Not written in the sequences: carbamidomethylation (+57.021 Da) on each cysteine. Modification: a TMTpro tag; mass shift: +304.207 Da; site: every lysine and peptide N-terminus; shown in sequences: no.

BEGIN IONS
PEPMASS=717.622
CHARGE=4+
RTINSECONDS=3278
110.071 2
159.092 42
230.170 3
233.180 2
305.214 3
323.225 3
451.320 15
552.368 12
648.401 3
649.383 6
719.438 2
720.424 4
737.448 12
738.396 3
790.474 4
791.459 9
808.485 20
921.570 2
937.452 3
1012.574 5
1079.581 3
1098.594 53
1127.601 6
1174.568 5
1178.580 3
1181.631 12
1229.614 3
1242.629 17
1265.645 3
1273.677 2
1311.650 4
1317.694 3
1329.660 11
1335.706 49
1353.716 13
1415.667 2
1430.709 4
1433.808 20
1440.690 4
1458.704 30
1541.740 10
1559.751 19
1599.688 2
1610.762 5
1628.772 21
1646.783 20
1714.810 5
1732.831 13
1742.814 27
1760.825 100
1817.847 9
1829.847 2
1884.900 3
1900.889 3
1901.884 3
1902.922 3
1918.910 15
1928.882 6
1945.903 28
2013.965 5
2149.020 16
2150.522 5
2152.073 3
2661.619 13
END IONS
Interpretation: KCDDDSETSNWIAANTK
Match probability: 99%
Intensity explained: 58%
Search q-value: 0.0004
Organism: Rattus norvegicus
Measured neutral mass: 2866.459 Da
Identified fragments: 451.320 -> y(1); 552.368 -> y(2); 737.448 -> y(4); 808.485 -> y(5); 921.570 -> y(6); 1012.574 -> b(3); 1127.601 -> b(4); 1242.629 -> b(5); 1329.660 -> b(6); 1458.704 -> b(7); 1559.751 -> b(8); 1646.783 -> b(9); 1760.825 -> b(10); 648.401 -> y(3)-H2O; 649.383 -> y(3)-NH3; 719.438 -> y(4)-H2O; 720.424 -> y(4)-NH3; 790.474 -> y(5)-H2O; 791.459 -> y(5)-NH3; 1311.650 -> b(6)-H2O; 1440.690 -> b(7)-H2O; 1541.740 -> b(8)-H2O; 1628.772 -> b(9)-H2O; 1742.814 -> b(10)-H2O; 1928.882 -> b(11)-H2O; 1430.709 -> a(7); 1732.831 -> a(10); 159.092 -> immonium W; 305.214 -> tag ion

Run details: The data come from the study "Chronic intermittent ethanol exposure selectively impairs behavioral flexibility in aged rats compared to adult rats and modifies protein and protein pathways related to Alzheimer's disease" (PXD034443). In terms of species, the sample is from Rattus norvegicus. The sample: material: hippocampus; time: aged (70 weeks old at start); tmt mix: ethanol gavage and water gavage rats; fraction: 1. Peptides were produced with trypsin as the protease. The peptides were measured on Q Exactive HF.